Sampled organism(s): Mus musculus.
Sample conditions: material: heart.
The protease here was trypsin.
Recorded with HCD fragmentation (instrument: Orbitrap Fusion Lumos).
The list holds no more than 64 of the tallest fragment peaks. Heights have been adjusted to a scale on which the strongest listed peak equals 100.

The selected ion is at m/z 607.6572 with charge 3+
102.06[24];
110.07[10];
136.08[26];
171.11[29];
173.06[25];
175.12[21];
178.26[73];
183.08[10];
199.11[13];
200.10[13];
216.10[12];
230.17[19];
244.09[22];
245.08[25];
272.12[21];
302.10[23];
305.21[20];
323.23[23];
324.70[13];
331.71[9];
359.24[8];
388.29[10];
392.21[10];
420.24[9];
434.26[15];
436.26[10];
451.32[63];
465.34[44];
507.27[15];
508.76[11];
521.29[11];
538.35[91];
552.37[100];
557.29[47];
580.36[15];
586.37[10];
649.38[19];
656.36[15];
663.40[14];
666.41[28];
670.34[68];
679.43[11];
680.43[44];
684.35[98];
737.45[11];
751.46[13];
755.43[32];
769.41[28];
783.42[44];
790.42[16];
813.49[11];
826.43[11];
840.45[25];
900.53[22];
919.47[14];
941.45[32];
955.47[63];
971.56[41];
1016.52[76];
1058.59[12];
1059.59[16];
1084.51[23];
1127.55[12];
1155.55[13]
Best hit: unknown
Neutral mass: 1819.950 Da